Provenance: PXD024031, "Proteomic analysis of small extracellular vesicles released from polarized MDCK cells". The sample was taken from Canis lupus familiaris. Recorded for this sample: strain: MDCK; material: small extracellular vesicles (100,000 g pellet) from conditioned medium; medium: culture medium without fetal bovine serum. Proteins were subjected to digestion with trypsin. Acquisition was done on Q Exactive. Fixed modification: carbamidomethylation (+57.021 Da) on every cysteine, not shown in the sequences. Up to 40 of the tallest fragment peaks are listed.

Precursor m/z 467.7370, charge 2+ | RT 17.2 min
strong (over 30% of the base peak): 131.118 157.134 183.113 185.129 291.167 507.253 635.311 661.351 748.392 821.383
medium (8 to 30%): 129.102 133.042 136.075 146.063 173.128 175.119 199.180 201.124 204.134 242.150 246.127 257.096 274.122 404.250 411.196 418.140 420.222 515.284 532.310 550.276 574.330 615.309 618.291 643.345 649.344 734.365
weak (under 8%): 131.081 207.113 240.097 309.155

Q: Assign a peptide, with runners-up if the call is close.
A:
#1 LCEQLSGK (0.99)

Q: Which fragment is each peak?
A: {"y7": 821.383, "y6": 661.351, "y3": 291.167, "y1-H2O": 129.102, "y4": 404.250, "b2": 274.122, "y7 2+": 411.196, "internal CEQ": 418.140, "y2": 204.134, "a2": 246.127, "imm C(cam)": 133.042, "y6-H2O": 643.345, "y5": 532.310, "y5-NH3": 515.284}
Probably co-isolated: ALLQSSASR (2+), giving y1 175.119, b2 185.129, y4 420.222, y5 507.253, y6 635.311, y7 748.392